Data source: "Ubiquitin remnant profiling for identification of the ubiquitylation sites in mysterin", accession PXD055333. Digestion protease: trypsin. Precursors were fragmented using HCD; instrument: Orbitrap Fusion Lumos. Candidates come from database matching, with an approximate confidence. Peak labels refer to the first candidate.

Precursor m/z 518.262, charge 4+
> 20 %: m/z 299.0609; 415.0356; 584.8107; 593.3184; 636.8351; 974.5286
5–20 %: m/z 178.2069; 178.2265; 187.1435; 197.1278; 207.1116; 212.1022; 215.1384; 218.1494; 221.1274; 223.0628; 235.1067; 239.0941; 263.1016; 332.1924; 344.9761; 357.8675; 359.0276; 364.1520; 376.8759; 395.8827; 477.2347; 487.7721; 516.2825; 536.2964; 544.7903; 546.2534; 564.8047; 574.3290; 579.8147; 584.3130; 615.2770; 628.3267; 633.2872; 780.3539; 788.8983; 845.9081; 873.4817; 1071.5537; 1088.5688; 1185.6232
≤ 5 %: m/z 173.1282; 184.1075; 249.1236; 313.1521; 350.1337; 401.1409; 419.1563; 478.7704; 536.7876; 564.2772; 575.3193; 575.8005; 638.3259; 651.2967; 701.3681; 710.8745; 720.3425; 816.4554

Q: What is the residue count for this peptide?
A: Peptide length = 17 residues.

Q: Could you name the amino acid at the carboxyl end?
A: Residue: lysine (K).

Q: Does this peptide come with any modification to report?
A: Yes, a diglycine remnant of ubiquitin on K13 and a diglycine remnant of ubiquitin on K14.

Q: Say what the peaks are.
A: 593.3184 y9²⁺, 636.8351 y10²⁺, 584.8107 y9-NH3²⁺, 974.5286 y7, 873.4817 y6, 215.1384 b2, 221.1274 internal TF-CO, 187.1435 a2, 235.1067 internal SF, 584.3130 y9-H2O²⁺, 395.8827 y9³⁺, 633.2872 b6-H2O, 628.3267 y10-NH3²⁺, 1088.5688 y8, 263.1016 internal FD, 1185.6232 y9, 212.1022 internal PN, 574.3290 y4, 544.7903 y8²⁺, 477.2347 b4, 487.7721 y7²⁺, 218.1494 y2, 546.2534 b5-H2O, 197.1278 b2-H2O, 207.1116 internal SF-CO, 332.1924 y3, 364.1520 internal TFD, 845.9081 y14-H2O²⁺, 788.8983 y13-NH3²⁺, 780.3539 b7-H2O, 1071.5537 y8-NH3, 816.4554 y5, 350.1337 internal FDS, 313.1521 internal PNT, 249.1236 internal TF, 701.3681 y11-H2O²⁺, 651.2967 b6, 478.7704 y7-H2O²⁺, 184.1075 internal PN-CO

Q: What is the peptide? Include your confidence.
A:
- LTFDSSFSPNTGK[GG]K[GG]NAK, probability 0.85
- another sequence or form, probability 0.15

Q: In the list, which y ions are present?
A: y2, y3, y4, y5, y6, y7, y8, y9 and y10.

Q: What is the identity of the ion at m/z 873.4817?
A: That peak, m/z 873.4817, is y6: the last 6 residues (GKKNAK), charge 1+.